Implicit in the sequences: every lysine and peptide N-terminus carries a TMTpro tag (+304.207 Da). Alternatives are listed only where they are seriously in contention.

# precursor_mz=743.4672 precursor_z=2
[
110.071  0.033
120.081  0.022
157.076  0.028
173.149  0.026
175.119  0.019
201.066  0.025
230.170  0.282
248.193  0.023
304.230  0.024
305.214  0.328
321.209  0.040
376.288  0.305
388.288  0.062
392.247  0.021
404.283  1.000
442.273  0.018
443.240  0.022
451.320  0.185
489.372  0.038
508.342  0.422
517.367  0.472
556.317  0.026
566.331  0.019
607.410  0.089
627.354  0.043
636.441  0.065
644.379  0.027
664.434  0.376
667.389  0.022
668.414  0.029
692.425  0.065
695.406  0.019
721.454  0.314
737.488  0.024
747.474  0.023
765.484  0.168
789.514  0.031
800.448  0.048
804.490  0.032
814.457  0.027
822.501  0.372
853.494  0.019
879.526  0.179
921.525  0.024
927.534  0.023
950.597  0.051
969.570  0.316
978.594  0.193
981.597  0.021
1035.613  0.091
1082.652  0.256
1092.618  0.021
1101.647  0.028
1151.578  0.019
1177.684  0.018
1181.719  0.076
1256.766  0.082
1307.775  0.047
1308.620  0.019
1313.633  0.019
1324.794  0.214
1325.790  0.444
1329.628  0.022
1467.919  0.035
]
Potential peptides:
1. VIFTGGVGK - almost certain
Monoisotopic mass: 1484.9212 Da | Mass error: -0.9 ppm | Cleavages seen: 8 of 8 | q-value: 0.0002 | Source protein: Choline/ethanolaminephosphotransferase 1 (Cept1, Q8BGS7) | Observed mass: 1484.920 Da | Stretches of unproven order: none
Peaks accounted for:
m/z 120.081: imm. F
m/z 305.214: tag ion
m/z 376.288: a1
m/z 404.283: b1
m/z 451.320: y1
m/z 489.372: a2
m/z 508.342: y2
m/z 517.367: b2
m/z 607.410: y3
m/z 636.441: a3
m/z 664.434: b3
m/z 721.454: y5
m/z 737.488: a4
m/z 747.474: b4-18
m/z 765.484: b4
m/z 804.490: b5-18
m/z 822.501: b5
m/z 879.526: b6
m/z 950.597: a7
m/z 969.570: y7
m/z 978.594: b7
m/z 1035.613: b8
m/z 1082.652: y8

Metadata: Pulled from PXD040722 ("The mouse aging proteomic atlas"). The sample derives from Mus musculus. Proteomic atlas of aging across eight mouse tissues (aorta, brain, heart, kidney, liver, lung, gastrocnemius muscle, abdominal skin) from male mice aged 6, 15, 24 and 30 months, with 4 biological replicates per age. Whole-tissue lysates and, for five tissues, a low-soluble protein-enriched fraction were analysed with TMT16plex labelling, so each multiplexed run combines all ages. Conditions of this sample: strain: C57BL/6J; genotype: wild type; mixed in run: ages 6, 15, 24 and 30 months. The peptides result from digestion with trypsin. The peptides were measured on Orbitrap Fusion Lumos.